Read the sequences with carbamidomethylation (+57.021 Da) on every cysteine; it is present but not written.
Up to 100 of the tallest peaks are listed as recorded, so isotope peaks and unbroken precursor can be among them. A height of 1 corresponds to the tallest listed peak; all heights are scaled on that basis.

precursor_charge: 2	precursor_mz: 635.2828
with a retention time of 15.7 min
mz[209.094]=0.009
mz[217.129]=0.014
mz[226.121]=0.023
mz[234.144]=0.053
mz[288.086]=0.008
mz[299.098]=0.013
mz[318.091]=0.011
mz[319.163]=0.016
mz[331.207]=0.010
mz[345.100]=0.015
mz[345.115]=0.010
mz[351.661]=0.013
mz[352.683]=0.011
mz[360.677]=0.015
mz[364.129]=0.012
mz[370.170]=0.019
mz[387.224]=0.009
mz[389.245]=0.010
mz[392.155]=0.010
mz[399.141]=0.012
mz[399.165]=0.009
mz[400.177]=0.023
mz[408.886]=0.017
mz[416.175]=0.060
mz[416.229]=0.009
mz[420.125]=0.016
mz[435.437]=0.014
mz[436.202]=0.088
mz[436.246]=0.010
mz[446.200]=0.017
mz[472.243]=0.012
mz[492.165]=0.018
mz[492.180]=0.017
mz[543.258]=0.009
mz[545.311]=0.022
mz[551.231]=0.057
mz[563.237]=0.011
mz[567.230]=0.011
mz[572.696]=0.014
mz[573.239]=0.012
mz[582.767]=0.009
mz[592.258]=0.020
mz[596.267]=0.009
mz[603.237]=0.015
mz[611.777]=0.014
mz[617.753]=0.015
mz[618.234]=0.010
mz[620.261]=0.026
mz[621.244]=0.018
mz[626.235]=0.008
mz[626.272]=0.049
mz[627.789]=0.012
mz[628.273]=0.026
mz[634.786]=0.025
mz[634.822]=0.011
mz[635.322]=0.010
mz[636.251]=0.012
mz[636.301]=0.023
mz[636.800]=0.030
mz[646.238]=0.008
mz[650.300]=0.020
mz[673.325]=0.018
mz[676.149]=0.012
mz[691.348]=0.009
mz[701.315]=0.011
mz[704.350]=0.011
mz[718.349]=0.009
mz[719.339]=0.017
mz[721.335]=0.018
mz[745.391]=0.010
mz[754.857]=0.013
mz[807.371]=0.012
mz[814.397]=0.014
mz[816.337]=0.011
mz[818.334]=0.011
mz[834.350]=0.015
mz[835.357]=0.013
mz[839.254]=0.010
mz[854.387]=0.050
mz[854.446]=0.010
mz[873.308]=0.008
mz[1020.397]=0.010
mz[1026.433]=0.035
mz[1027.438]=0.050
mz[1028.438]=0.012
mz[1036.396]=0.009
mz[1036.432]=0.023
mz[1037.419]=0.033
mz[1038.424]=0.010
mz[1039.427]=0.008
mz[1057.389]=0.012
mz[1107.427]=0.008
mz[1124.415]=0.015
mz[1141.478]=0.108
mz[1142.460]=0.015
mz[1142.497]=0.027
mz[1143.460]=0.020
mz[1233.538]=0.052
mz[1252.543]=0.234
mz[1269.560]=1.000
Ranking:
  KN[+0.9840]GDGFVDSDSK	very strong
Mods: deamidation on N2 | Elemental formula: C52H80N14O23 | Calculated monoisotopic mass: 1268.5521 Da
Labelled peaks: 234.144 [y2], 436.202 [y4], 551.231 [y5], 650.300 [y6], 854.387 [y8], 1026.433 [y10], 1141.478 [y11], 416.175 [b4], 620.261 [b6], 719.339 [b7], 834.350 [b8], 1036.432 [b10], 1124.415 [y11-NH3], 226.121 [b2-H2O], 603.237 [b6-NH3], 701.315 [b7-H2O], 351.661 [b7-NH3++], 816.337 [b8-H2O], 626.272 [parent-H2O++], 1269.560 [parent], 318.091 [DSD internal], 345.100 [N[+0.9840]GDG internal], 835.357 [b8 M+1]

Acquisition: Digestion of the proteins employed trypsin. Spectra were acquired on timsTOF Pro.